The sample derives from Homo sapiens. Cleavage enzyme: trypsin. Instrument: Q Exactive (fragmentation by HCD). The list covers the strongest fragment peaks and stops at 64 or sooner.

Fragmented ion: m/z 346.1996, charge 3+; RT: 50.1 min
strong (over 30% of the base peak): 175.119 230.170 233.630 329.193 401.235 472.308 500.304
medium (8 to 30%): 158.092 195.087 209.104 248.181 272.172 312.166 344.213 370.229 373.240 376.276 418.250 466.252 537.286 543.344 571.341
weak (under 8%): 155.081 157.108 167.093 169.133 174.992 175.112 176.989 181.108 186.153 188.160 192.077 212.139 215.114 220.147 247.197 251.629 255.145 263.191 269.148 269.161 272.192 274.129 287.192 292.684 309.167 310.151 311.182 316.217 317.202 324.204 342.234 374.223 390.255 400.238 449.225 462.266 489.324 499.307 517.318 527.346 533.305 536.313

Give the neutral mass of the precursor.
1035.577 Da = 3 × (m/z − 1.00728).

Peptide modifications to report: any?
Yes. The peptide carries the following: a TMT 6/10/11-plex tag on the N-terminus.

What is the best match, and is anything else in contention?
(+229.16)-GGGVAHGPR
Conf.: 99%
Not ruled out: n/a

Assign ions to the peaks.
int GP	155.08
y1-H2O	157.11
y1-NH3	158.09
int HG-CO	167.09
y1	175.12
int AH-CO	181.11
int HG	195.09
int AH	209.10
intact tag	230.17
y4 2+	233.63
y2-NH3	255.15
y5 2+	269.15
y2	272.17
b1	287.19
y3-H2O	311.18
y3-NH3	312.17
a2	316.22
y3	329.19
b2	344.21
a3	373.24
b3	401.24
y4-NH3	449.23
y4	466.25
a4	472.31
b4	500.30
y5	537.29
a5	543.34
b5	571.34

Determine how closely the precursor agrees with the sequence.
Calculated m/z 346.1998 implies an error of -0.7 ppm.

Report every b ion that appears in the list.
b1, b2, b3, b4 and b5.

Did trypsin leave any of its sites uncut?
Zero missed sites.